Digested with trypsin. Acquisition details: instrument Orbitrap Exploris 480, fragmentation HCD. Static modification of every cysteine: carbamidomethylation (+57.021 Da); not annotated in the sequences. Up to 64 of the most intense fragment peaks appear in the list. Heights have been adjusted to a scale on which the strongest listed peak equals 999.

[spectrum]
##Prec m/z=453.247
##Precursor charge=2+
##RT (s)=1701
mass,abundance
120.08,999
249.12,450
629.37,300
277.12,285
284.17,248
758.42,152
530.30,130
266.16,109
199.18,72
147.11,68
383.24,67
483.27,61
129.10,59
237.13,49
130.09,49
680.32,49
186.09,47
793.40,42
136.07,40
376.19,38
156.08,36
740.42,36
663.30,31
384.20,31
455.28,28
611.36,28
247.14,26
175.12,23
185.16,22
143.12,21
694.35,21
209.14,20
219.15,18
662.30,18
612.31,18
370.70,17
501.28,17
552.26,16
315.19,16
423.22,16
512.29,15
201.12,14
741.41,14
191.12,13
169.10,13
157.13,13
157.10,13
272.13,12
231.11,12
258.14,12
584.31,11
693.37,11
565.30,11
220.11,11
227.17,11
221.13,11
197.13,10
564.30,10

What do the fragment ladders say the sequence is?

The neutral mass is 904.479 Da for the 2+ precursor at m/z 453.247.

Series: y; read from: C-terminus; start: water plus a proton (19.018):
y1 147.11: +128.09 = K
y2 284.17: +137.06 = H
y3 383.24: +99.07 = V
y4 530.30: +147.06 = F
y5 629.37: +99.07 = V
y6 758.42: +129.05 = E
Whole peptide (MH+) minus the last y ion: 147.07 = F

b fragments, read from the N-terminus, starting with one proton (1.007):
b2 277.12: +276.11 = a mass that would fit E + F
b3 376.19: +99.07 = V

Assigned peptide FEVFVHK, theoretical mass 904.481 Da.

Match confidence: very strong
Matched peaks: 147.11 (y1), 284.17 (y2), 383.24 (y3), 530.30 (y4), 629.37 (y5), 315.19 (y5^2), 758.42 (y6), 277.12 (b2), 376.19 (b3), 129.10 (y1-18), 130.09 (y1-17), 266.16 (y2-18), 512.29 (y4-18), 370.70 (y6-18^2), 249.12 (a2), 209.14 (int(VH-28)), 219.15 (int(VF-28)), 237.13 (int(VH)), 247.14 (int(VF)), 384.20 (int(FVH)), 483.27 (int(VFVH)), 120.08 (Imm-F)